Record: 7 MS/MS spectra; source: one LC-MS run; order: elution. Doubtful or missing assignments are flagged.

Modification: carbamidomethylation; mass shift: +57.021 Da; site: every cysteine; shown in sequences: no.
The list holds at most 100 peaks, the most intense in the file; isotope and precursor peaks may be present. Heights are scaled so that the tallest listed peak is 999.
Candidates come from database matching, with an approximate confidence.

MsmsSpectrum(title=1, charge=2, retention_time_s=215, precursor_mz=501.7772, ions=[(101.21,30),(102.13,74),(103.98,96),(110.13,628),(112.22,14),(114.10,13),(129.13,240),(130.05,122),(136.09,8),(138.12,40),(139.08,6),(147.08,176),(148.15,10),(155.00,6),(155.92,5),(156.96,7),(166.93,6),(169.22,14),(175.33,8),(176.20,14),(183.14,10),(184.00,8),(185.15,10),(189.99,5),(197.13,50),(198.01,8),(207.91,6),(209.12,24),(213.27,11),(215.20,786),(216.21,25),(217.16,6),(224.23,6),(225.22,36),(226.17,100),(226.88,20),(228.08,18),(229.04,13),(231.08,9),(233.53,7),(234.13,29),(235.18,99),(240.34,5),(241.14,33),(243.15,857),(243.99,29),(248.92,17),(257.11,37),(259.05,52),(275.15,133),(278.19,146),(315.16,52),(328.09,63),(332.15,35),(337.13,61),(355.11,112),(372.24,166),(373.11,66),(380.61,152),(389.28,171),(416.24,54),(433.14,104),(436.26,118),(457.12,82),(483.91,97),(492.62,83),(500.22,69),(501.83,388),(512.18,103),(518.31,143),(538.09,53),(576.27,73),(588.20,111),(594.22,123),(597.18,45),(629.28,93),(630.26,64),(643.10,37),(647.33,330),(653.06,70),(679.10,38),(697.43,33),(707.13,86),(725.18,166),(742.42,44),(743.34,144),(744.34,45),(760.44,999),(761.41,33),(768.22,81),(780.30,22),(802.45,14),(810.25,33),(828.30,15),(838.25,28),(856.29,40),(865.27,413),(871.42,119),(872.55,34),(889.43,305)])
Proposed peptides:
  IEIEENKK	firm
Formula: C43H75N11O16; Theoretical neutral mass: 1001.5393 Da; Cleavages seen: 7 of 7; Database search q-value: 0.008; Precursor neutral mass: 1001.540 Da
Peaks accounted for:
147.08 y1
275.15 y2
389.28 y3
518.31 y4
647.33 y5
760.44 y6
889.43 y7
243.15 b2
129.13 y1-H2O
257.11 y2-H2O
372.24 y3-NH3
629.28 y5-H2O
742.42 y6-H2O
871.42 y7-H2O
436.26 y7-H2O(2+)
225.22 b2-H2O
215.20 a2
492.62 p-H2O(2+)
761.41 y6 iso1
872.55 y7-H2O iso1

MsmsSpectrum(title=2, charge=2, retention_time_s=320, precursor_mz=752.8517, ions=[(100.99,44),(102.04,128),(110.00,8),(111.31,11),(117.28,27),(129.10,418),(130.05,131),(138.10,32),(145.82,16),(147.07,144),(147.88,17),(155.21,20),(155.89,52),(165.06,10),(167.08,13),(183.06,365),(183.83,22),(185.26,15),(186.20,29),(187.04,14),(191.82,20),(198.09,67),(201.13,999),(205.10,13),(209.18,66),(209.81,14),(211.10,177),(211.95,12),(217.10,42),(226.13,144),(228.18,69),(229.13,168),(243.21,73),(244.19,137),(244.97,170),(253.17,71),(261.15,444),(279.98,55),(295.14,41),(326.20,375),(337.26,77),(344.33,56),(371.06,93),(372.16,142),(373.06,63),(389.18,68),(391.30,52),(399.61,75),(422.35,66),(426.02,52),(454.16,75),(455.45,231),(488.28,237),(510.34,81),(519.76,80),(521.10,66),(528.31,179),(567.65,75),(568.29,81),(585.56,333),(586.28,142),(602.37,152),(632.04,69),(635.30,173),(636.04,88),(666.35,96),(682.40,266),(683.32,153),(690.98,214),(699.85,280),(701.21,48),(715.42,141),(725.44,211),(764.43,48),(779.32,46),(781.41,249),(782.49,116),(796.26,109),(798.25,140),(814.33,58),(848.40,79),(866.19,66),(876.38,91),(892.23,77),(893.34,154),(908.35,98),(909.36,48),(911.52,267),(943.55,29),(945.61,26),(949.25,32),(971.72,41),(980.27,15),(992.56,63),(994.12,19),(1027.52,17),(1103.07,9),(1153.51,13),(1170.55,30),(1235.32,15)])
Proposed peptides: no peptide assigned
Precursor neutral mass: 1503.689 Da

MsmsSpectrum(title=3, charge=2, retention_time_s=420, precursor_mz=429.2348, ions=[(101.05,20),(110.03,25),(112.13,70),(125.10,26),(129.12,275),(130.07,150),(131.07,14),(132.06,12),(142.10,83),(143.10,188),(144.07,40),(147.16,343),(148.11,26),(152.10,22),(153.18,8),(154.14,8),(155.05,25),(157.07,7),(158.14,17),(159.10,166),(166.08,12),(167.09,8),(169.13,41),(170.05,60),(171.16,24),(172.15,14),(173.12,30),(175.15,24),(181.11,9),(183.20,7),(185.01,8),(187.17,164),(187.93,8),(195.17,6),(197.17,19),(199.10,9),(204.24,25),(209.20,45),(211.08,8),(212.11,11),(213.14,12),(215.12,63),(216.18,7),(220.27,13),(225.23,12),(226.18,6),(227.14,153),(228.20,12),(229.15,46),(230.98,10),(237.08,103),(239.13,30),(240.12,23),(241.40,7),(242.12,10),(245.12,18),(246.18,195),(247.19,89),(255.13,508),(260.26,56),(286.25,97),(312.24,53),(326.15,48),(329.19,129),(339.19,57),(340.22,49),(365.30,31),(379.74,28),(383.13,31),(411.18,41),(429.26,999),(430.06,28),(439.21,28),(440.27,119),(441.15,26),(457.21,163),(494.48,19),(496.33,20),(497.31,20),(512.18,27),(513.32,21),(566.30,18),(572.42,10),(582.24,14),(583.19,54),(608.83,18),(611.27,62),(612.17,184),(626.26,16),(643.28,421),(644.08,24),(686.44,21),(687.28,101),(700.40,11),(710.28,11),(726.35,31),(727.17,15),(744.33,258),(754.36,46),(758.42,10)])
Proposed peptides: no reliable match
Precursor neutral mass: 856.455 Da

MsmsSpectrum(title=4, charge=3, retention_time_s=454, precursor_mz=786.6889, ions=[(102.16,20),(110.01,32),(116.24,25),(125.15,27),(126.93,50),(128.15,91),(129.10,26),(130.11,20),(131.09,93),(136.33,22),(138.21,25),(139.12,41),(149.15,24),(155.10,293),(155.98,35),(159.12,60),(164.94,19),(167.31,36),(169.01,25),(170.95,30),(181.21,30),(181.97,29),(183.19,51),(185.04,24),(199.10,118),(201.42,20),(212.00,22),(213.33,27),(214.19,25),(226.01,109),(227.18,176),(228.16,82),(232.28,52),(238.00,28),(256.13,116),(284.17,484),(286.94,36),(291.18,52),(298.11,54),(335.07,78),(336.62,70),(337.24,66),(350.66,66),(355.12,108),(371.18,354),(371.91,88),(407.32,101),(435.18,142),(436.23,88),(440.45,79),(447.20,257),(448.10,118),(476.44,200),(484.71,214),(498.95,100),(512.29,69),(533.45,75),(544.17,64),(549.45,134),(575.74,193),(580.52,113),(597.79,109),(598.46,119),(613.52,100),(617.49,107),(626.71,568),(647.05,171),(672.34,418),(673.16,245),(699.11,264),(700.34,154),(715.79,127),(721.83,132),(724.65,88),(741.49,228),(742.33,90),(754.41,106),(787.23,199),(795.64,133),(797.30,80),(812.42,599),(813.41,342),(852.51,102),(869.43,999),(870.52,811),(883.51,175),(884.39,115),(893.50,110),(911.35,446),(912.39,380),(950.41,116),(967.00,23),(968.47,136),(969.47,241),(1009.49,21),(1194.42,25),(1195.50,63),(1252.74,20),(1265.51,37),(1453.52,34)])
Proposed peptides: not identified
Precursor neutral mass: 2357.045 Da

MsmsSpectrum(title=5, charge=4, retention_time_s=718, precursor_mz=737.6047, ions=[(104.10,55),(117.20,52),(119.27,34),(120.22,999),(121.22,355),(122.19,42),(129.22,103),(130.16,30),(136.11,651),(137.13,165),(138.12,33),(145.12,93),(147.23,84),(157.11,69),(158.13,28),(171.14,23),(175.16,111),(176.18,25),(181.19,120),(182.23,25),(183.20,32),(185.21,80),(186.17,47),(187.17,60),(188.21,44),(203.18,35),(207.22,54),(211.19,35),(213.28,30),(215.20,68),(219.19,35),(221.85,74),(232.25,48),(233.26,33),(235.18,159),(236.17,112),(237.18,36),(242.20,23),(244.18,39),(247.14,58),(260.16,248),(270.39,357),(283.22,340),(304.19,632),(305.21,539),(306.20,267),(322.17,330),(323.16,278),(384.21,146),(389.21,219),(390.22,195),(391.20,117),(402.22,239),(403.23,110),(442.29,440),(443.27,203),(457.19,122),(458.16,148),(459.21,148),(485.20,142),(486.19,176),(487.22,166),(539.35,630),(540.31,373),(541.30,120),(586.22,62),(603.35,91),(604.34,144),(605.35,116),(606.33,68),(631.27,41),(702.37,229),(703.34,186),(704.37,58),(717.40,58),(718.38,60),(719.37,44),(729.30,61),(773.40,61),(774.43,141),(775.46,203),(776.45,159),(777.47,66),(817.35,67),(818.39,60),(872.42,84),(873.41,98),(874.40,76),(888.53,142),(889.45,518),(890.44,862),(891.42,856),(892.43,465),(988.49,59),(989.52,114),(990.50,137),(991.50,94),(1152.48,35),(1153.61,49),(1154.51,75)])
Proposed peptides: unidentified
Precursor neutral mass: 2946.390 Da

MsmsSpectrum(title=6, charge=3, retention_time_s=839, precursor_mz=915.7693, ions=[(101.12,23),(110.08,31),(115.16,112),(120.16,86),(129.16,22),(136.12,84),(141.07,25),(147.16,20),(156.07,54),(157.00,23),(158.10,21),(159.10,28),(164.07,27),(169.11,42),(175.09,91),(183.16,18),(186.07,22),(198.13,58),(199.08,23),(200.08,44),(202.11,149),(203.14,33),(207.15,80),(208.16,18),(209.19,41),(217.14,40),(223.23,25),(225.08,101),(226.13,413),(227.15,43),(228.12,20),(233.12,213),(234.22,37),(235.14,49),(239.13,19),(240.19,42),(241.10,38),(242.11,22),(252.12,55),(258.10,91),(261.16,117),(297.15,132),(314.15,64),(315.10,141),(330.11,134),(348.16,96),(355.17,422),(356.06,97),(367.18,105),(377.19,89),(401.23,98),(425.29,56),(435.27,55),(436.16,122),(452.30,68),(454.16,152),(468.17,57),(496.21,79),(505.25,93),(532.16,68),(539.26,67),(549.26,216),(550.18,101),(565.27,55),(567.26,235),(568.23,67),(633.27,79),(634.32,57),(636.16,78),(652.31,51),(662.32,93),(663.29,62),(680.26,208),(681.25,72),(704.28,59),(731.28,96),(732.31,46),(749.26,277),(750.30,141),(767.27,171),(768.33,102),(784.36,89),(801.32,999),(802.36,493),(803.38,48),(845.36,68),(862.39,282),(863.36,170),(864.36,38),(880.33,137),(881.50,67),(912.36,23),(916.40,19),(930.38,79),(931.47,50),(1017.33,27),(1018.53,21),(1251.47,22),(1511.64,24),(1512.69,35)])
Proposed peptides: not identified
Precursor neutral mass: 2744.286 Da

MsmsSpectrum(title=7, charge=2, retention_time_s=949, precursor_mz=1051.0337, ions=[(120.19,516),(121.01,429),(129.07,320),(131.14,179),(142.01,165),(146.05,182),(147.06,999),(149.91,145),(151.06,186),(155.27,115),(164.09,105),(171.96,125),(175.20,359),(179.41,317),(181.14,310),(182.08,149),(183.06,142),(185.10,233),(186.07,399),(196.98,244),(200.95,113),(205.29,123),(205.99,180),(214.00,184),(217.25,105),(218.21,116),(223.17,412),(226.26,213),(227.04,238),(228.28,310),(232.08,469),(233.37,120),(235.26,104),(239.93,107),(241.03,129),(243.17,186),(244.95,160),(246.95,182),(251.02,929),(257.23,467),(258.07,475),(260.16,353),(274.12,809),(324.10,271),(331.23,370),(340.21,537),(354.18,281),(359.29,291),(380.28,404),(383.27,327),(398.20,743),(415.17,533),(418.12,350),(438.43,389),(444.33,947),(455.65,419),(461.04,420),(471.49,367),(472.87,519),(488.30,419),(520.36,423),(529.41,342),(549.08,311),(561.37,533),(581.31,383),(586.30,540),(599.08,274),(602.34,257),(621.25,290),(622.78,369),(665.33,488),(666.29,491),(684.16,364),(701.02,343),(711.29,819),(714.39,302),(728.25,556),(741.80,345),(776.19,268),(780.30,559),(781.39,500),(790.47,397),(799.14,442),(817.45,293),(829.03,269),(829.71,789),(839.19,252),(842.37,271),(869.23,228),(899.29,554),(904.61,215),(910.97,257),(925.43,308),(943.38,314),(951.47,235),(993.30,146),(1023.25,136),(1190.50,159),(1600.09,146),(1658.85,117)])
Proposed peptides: unknown
Precursor neutral mass: 2100.053 Da

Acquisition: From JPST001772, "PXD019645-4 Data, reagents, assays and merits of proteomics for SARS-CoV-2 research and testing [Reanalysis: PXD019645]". Protein cleavage by trypsin. MS instrument: Orbitrap Fusion Lumos. Low-resolution MS/MS; allow 0.5 m/z on fragment masses.